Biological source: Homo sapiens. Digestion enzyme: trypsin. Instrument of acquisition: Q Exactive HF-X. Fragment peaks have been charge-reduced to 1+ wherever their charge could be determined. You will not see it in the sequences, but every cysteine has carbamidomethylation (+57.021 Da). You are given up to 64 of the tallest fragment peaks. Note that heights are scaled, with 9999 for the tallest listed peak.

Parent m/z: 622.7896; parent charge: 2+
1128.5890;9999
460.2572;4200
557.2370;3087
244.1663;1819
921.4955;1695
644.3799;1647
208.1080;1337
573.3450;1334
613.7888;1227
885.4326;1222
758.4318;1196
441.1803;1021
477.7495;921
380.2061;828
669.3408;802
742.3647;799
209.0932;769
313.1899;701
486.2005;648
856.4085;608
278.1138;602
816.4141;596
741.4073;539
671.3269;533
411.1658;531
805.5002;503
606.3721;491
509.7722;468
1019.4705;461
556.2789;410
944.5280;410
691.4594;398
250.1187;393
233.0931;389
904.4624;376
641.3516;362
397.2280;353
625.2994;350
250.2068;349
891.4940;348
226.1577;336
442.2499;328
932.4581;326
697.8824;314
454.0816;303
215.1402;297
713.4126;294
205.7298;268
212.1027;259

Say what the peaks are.
244.1663 [y2 +PK], 411.1658 [y3 +S[+79.9663]], 671.3269 [y5 +IF], 742.3647 [y6 +A], 856.4085 [y7 +N], 1019.4705 [y8 +Y], 226.1577 [y2-H2O], 313.1899 [y3-H3PO4], 460.2572 [y4-H3PO4], 573.3450 [y5-H3PO4], 644.3799 [y6-H3PO4], 758.4318 [y7-H3PO4], 921.4955 [y8-H3PO4], 509.7722 [y9-H3PO4++], 208.1080 [b2-H2O], 209.0932 [b2-NH3], 486.2005 [b4-NH3], 557.2370 [b5-NH3], 669.3408 [b6-H2O], 816.4141 [b7-H2O], 613.7888 [p-H2O++]

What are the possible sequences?
1) QPYNAIFS[+79.9663]PK | 99%

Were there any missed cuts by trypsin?
No missed cleavages.